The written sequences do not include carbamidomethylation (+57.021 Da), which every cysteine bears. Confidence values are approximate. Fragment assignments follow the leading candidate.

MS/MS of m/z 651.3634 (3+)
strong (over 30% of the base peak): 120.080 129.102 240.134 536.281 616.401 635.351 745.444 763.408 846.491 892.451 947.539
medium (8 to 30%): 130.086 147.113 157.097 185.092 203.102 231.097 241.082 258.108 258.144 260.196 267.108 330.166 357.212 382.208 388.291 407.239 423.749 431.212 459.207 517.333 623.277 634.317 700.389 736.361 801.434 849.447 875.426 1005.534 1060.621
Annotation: 892.451 is b7+; 635.351 is b5+; 129.102 is a1+; 947.539 is y8+; 536.281 is b4+; 846.491 is y7+; 763.408 is b6+; 616.401 is y5+; 745.444 is y6+; 240.134 is internal-EK-H2O; 517.333 is y4+; 407.239 is b3+; 388.291 is y3+; 147.113 is y1+; 157.097 is b1+; 258.144 is internal-EK; 130.086 is y1-NH3+; 700.389 is y12-NH3++; 231.097 is internal-TE; 267.108 is internal-HE; 382.208 is b6++; 260.196 is y2+; 875.426 is b7-NH3+; 203.102 is internal-TT; 423.749 is y7++; 1005.534 is b8+; 185.092 is internal-TT-H2O; 258.108 is internal-QE; 459.207 is internal-TEVE; 357.212 is internal-VEK; 330.166 is internal-TEV; 431.212 is internal-TTEV; 1060.621 is y9+
Ranking:
- (+43.01)-LLHEVQELTTEVEKIK | 0.99
Error: +2.9 ppm; Intensity explained: 87%; Organism: Homo sapiens; Neutral mass: 1951.068 Da; Stretches of unproven order: L2-H3

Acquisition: Derived from Homo sapiens. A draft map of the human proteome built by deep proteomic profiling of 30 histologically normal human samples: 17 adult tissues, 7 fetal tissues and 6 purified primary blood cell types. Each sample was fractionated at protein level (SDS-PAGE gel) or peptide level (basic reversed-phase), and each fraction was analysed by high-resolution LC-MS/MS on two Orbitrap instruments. Sample details: clinical group: histologically normal; time: fetal; material: testis; extract: basic reversed-phase peptide fractionation; method: basic reversed-phase fractionation, LTQ Orbitrap Elite; fraction: 08. The protein sample was treated with trypsin for digestion. Fragmentation was done with HCD.